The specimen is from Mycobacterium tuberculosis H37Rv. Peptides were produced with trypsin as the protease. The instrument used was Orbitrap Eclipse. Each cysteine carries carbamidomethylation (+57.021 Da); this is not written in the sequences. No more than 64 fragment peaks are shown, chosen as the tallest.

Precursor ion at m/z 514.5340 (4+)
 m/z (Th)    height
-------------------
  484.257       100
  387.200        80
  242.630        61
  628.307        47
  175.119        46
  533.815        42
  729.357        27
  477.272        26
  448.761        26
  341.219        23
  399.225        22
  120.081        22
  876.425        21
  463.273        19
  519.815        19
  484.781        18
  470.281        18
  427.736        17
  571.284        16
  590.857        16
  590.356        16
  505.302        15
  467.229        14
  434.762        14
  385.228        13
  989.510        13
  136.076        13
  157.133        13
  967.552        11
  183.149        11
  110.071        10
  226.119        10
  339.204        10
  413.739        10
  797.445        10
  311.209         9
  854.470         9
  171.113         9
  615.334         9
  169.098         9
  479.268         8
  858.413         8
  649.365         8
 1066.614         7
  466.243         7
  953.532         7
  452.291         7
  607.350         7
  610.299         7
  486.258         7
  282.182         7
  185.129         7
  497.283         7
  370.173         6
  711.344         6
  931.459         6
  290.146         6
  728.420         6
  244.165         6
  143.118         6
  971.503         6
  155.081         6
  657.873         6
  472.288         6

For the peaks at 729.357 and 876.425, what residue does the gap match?
A difference of 147.068 is observed; it matches phenylalanine (F), residue mass 147.068.

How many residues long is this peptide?
Its length is 19 residues.

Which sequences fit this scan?
IGPALIHQHVLFTGSPPDR, probability 0.99

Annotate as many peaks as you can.
110.071 -> immonium H; 120.081 -> immonium F; 143.118 -> a2; 155.081 -> int(GP); 157.133 -> int(AL-CO); 169.098 -> int(PA); 171.113 -> b2; 175.119 -> y1; 185.129 -> int(AL); 226.119 -> int(GPA); 242.630 -> y4++; 282.182 -> int(PAL); 290.146 -> y2; 311.209 -> a4; 339.204 -> b4; 370.173 -> y3-NH3; 387.200 -> y3; 452.291 -> b5; 466.243 -> y4-H2O; 467.229 -> y4-NH3; 484.257 -> y4; 486.258 -> y9-H2O++; 533.815 -> b10++; 571.284 -> y5; 590.356 -> b11++; 590.857 -> b11++ M+1; 610.299 -> y6-H2O; 628.307 -> y6; 711.344 -> y7-H2O; 729.357 -> y7; 858.413 -> y8-H2O; 876.425 -> y8; 967.552 -> b9; 989.510 -> y9; 1066.614 -> b10

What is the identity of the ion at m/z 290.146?
The ion at m/z 290.146 is y2, corresponding to the last 2 residues (DR), charge 1+.